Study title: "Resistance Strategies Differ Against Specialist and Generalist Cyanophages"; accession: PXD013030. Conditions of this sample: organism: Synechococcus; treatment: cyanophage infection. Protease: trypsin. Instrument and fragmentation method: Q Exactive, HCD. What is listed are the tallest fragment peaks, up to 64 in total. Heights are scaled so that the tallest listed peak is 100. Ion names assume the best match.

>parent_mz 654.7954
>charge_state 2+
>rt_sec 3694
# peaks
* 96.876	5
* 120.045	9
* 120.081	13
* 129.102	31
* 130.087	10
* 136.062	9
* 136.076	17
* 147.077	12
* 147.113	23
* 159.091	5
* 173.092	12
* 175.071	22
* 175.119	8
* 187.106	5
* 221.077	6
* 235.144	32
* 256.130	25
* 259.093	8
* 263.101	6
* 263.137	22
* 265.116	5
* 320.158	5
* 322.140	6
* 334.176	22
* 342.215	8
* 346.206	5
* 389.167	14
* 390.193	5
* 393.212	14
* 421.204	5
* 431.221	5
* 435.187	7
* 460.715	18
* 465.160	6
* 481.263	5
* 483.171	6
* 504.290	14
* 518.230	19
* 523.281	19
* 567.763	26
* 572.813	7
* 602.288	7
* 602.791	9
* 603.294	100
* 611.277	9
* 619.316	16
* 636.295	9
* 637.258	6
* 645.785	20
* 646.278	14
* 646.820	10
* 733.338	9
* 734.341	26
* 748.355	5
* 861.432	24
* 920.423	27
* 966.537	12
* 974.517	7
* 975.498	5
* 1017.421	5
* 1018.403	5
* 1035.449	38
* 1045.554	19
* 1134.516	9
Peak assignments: y1-18 129.102 | y1-17 130.087 | a2 147.077 | y1 147.113 | imm W 159.091 | b2 175.071 | int SV 187.106 | b3-18 256.130 | b4 389.167 | y7^2+ 460.715 | y4 504.290 | y8^2+ 518.230 | y9^2+ 567.763 | y5-17 602.288 | y10^2+ 611.277 | y5 619.316 | p-18^2+ 645.785 | p-17^2+ 646.278 | y6 734.341 | y7 920.423 | y8 1035.449 | y9 1134.516
Proposed peptide: SSVDWDDRNSK, 0.99
PTMs: none | Molecular formula: C53H81N17O22 | Calculated mass: 1307.5742 Da | Error: +1.6 ppm | Intensity explained: 44% | Bond coverage: 8 of 10 | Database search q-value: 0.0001 | Precursor neutral mass: 1307.576 Da | Order taken from the database: R8-S10
Apparently also in the isolation window: YVAIKEEEAQK [z=2] - b2 263.137 | b3 334.176 | y3 346.206 | y6 733.338 | y7 861.432 | y8 974.517 | y9 1045.554